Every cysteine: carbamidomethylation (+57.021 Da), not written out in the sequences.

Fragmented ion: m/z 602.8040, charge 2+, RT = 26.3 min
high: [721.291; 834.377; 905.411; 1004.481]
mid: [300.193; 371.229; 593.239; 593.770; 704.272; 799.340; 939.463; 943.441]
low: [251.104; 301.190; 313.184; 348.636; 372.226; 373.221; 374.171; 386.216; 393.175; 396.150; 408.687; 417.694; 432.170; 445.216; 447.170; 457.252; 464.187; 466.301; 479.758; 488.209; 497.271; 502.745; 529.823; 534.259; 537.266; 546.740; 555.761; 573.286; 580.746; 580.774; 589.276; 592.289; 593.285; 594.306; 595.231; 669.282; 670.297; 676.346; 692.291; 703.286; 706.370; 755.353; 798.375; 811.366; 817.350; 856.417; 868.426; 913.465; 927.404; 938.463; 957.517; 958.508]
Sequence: TVVALQECER (confidence 0.99)
PTMs: only the fixed ones
Molecular formula: C49H85N15O18S
Calculated monoisotopic mass: 1203.5918 Da
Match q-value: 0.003
Observed mass: 1203.593 Da
Termini: one end was not made by the enzyme
Order not fixed by the main ion series: T1-V2, C8-R10
Explained peaks: {"464.187": "y3", "593.239": "y4", "721.291": "y5", "834.377": "y6", "417.694": "y6++", "905.411": "y7", "1004.481": "y8", "502.745": "y8++", "300.193": "b3", "371.229": "b4", "447.170": "y3-NH3", "703.286": "y5-H2O", "704.272": "y5-NH3", "817.350": "y6-NH3", "408.687": "y6-H2O++", "466.301": "b5-H2O"}

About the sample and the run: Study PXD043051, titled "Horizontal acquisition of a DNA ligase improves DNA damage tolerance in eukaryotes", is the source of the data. Sampled organism(s): Adineta vaga. Sample details: material: whole animal soluble protein extract. Proteins were proteolysed with trypsin. Instrument: timsTOF Pro.